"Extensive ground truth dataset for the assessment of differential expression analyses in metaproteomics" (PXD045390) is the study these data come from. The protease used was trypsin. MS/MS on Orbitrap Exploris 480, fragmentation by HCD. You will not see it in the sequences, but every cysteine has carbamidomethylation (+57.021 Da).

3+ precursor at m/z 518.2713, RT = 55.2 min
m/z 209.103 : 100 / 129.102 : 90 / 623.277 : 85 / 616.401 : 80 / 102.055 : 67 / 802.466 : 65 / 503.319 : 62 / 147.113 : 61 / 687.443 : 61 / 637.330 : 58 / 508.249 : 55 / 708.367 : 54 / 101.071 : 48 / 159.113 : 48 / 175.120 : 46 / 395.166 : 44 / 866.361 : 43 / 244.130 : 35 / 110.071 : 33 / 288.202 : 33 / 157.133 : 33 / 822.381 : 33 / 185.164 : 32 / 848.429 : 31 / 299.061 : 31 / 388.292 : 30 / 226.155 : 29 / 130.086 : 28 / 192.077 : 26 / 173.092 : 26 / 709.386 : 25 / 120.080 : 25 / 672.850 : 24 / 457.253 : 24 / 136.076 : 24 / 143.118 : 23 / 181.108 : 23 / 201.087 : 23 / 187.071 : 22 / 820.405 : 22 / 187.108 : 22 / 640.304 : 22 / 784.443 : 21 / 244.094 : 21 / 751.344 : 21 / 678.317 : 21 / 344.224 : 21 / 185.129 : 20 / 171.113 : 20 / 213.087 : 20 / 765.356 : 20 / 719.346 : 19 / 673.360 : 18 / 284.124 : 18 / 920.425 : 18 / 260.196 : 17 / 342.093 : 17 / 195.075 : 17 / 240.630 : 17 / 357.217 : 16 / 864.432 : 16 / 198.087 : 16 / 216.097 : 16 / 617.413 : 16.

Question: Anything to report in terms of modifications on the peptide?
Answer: No, there is none to report.

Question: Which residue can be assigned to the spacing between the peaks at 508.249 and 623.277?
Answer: Gap: 115.028 | Match: aspartate (D) | Residue mass: 115.027

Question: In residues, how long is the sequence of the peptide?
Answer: Residues: 14.

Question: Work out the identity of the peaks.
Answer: 209.10 = b2; 129.10 = y1-18; 623.28 = b6; 616.40 = y5; 102.06 = immonium E; 802.47 = y7; 503.32 = y4; 147.11 = y1; 687.44 = y6; 508.25 = b5; 101.07 = immonium Q; 395.17 = b4; 866.36 = b8; 244.13 = DK internal; 110.07 = immonium H; 157.13 = AL-28 internal; 388.29 = y3; 130.09 = y1-17; 672.85 = y12(2+); 457.25 = y8-17(2+); 181.11 = a2; 187.07 = GE internal; 244.09 = DQ internal; 751.34 = b7; 344.22 = y6(2+); 185.13 = AL internal; 260.20 = y2; 198.09 = b4(2+); 216.10 = DQ-28 internal

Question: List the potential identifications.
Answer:
  AHGEIDQDALDKLK (prob. 99%)

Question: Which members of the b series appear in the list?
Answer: b2, b4, b5, b6, b7 and b8.